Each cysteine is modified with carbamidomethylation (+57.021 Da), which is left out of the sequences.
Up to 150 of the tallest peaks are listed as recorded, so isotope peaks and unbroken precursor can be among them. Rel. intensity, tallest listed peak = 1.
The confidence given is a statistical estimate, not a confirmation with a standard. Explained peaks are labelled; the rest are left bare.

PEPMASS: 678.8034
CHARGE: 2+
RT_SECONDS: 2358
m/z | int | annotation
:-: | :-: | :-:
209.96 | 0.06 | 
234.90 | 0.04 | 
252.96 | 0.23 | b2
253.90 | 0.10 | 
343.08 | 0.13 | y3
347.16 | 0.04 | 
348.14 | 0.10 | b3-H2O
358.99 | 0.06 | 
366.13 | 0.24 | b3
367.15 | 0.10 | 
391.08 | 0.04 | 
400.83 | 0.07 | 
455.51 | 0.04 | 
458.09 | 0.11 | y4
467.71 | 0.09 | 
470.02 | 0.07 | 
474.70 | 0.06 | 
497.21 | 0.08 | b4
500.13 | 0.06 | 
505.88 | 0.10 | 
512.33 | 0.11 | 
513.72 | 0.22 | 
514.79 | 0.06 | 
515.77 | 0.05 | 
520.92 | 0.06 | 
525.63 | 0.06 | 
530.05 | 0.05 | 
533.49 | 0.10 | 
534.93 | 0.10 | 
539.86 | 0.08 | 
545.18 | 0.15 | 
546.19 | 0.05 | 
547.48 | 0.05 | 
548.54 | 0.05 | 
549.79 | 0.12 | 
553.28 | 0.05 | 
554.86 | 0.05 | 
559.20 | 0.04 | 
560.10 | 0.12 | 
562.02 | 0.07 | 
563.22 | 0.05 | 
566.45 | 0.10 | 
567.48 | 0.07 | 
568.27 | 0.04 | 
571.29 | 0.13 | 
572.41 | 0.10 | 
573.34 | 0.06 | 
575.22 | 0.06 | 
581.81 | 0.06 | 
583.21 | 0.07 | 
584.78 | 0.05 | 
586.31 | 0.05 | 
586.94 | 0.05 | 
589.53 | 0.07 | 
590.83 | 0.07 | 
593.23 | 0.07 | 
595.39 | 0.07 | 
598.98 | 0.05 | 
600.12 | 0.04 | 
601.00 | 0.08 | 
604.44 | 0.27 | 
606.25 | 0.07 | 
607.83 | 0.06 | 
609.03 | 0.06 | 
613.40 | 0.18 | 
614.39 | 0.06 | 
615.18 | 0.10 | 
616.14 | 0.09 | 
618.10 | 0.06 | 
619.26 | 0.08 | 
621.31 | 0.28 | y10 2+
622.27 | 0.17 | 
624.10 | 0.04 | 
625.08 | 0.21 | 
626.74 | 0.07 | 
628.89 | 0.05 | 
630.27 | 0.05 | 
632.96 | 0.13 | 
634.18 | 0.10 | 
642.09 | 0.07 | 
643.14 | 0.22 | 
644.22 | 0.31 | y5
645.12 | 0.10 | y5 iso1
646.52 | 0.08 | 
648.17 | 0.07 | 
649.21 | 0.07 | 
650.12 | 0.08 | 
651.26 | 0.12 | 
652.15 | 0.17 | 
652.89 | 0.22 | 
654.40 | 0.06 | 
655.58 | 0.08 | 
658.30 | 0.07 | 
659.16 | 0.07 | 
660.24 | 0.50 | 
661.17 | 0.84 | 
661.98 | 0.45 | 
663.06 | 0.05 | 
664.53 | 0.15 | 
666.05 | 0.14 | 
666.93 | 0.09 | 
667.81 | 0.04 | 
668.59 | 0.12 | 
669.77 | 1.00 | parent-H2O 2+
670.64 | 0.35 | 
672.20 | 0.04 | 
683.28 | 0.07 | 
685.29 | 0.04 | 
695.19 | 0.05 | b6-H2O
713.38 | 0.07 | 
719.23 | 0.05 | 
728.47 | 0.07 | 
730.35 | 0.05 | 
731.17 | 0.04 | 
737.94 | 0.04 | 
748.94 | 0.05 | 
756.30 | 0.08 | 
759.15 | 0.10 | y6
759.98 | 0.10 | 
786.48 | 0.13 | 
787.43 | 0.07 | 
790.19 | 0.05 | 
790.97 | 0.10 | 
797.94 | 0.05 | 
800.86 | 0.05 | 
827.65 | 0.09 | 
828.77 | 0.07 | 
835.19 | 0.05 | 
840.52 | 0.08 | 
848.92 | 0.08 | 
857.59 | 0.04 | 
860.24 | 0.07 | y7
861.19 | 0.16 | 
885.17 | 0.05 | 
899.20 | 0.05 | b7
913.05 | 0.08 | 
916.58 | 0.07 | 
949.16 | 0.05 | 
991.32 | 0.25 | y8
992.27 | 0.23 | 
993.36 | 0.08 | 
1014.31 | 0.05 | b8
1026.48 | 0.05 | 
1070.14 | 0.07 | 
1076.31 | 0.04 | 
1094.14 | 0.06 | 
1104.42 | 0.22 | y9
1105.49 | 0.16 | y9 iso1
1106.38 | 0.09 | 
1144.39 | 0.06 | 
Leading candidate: DHIMTDWDAPR
How sure: 0.99
Other possibilities: none found
Error: -0.4 ppm | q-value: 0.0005 | Observed mass: 1355.592 Da | Stretches of unproven order: A9-R11

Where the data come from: Peptides were produced with trypsin as the protease. Fragmentation mode: CID. MS2 resolution: low (0.5 m/z tolerance).